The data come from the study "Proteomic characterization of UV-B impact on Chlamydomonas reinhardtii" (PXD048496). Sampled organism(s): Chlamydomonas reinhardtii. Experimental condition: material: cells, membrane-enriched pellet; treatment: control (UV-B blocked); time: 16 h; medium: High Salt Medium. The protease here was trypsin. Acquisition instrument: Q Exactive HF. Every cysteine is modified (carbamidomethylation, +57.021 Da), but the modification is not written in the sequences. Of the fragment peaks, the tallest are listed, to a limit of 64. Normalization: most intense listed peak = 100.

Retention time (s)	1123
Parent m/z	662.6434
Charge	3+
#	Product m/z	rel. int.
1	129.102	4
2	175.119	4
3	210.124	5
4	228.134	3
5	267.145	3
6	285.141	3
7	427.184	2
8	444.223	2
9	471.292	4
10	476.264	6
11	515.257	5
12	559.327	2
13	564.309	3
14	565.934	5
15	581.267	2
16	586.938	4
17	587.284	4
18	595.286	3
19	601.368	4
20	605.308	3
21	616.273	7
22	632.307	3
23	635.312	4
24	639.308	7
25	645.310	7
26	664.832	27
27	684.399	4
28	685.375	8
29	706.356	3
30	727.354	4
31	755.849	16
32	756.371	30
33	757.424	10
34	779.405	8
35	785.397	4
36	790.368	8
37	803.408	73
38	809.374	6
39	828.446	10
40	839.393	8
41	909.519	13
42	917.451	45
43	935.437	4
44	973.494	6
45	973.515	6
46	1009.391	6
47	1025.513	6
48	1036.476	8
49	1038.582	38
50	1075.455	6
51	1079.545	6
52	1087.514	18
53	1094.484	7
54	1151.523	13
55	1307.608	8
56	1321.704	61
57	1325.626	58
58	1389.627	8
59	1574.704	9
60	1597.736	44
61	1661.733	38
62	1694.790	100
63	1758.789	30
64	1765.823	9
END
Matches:
  (+27.99)-KAPSGQGTNTFDRFEM(+15.99)R: 0.15
  K(+27.99)APSGQGTNTFDRFEM(+15.99)R: 0.10
  something unlisted: 0.75
Positional isomers that this scan does not fully resolve.
Measured neutral mass: 1984.908 Da
Ions assigned (first sequence):
129.10  a1
175.12  y1
210.12  b2-H2O
228.13  b2
586.94  y15+++
1325.63  y11-CH4SO
1389.63  y11
1574.70  y13
1597.74  y14-CH4SO
1661.73  y14
1694.79  y15-CH4SO
1758.79  y15
1765.82  y16-CH4SO